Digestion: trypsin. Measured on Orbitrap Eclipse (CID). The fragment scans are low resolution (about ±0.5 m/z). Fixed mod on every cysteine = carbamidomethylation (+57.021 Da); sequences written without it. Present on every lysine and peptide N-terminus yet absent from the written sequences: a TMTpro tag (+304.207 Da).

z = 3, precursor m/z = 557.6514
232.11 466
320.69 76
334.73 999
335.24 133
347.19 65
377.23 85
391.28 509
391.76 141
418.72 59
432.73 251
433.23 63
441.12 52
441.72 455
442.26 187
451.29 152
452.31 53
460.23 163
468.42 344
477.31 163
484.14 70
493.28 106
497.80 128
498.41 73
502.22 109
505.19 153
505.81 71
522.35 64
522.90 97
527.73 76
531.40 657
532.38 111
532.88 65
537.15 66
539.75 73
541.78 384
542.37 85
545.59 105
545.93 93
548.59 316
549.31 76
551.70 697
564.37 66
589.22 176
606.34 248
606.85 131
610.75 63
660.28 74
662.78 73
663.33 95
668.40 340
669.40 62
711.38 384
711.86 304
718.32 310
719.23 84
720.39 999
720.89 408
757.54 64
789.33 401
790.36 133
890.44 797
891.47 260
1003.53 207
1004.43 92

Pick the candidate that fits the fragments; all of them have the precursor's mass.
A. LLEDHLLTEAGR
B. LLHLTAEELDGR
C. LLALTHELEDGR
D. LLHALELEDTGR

B fits best.

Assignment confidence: 99%
Peaks accounted for: {"y2": 232.11, "y3": 347.19, "y4": 460.23, "y5": 589.22, "y6": 718.32, "y7": 789.33, "y8": 890.44, "y9": 1003.53, "y9(2+)": 502.22, "b2": 531.40, "b3": 668.40, "b3(2+)": 334.73, "b4(2+)": 391.28, "b5(2+)": 441.72, "b6(2+)": 477.31, "b7(2+)": 541.78, "b8(2+)": 606.34, "b9(2+)": 663.33, "b10(2+)": 720.39, "y9-H2O(2+)": 493.28, "b6-H2O(2+)": 468.42, "b7-H2O(2+)": 532.88, "b10-H2O(2+)": 711.38, "precursor-H2O(3+)": 551.70, "b2+i": 532.38, "b3+i": 669.40, "y6+i": 719.23, "y7+i": 790.36, "y8+i": 891.47, "y9+i": 1004.43}